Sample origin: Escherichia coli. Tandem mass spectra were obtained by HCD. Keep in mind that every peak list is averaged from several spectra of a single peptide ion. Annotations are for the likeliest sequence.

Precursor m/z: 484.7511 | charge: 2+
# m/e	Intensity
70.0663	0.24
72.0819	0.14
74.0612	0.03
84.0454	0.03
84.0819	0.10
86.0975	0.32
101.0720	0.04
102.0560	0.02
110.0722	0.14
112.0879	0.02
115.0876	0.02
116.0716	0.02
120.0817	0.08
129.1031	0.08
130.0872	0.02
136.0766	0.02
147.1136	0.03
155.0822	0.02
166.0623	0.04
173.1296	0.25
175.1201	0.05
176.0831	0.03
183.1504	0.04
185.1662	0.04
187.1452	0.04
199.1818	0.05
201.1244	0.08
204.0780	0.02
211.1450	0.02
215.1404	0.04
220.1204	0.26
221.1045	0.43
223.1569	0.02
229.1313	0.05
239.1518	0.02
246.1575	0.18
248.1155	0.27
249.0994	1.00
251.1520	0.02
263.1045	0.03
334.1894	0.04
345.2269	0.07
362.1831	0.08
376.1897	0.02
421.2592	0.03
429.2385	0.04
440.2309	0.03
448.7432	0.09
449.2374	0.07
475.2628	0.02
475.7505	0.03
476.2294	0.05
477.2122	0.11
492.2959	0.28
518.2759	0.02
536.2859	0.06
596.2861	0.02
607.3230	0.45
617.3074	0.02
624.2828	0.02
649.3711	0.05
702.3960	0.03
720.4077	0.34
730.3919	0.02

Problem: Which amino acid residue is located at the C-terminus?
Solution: It is alanine (A).

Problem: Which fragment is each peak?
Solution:
249.0994,b2
607.3230,y5
221.1045,a2
720.4077,y6
86.0975,imm(L/I)
492.2959,y4
246.1575,y2
72.0819,imm(V)
110.0722,imm(H)
477.2122,b4
362.1831,b3
120.0817,imm(F)
345.2269,y3
229.1313,y2-NH3
334.1894,a3
429.2385,y7^2
702.3960,y6-H2O
263.1045,internal DF
475.7505,parent-H2O^2
440.2309,b7^2
84.0454,a1
624.2828,b5
475.2628,internal IDFV
376.1897,internal IDF
112.0879,imm(R-NH3)
596.2861,a5
518.2759,internal DFVR
223.1569,internal HI-CO
251.1520,internal HI

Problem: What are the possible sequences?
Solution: Q[Gln->pyro-Glu]HIDFVRA
Reliability: 0.99